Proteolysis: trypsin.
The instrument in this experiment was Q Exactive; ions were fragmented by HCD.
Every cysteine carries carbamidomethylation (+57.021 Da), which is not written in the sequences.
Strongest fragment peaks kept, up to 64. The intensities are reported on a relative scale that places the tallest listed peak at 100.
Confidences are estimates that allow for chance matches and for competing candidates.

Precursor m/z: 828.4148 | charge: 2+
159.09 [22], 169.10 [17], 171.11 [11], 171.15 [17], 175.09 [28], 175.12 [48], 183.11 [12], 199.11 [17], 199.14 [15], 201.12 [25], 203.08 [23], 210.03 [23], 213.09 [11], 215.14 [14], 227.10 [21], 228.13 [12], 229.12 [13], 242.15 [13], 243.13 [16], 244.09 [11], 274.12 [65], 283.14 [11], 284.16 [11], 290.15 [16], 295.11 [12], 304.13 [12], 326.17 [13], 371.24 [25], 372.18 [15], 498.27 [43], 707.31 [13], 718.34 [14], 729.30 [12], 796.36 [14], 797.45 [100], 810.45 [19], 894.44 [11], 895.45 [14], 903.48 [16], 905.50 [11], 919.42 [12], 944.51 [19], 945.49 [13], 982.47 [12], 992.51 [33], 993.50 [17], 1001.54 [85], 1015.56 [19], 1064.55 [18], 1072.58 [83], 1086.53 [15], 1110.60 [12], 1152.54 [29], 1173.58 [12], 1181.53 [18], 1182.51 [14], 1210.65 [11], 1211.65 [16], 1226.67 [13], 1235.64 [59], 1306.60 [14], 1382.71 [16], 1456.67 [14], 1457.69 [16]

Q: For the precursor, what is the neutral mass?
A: 1654.815 Da, i.e. (m/z − 1.00728) × 2.

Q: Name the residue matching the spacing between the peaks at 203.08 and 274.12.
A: The residue matching the gap of 71.04 is alanine (A), residue mass 71.04.

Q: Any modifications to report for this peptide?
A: Negative.

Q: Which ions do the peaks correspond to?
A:
- y1+, 175.12
- y3+, 371.24
- y7+, 797.45
- y8+, 944.51
- y9+, 1001.54
- y10+, 1072.58
- y11+, 1235.64
- y12+, 1382.71
- b2+, 203.08
- b3+, 274.12
- a2+, 175.09
- int. AAF, 290.15

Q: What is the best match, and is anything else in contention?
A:
* MAAFYAGFPETVPVR [99%]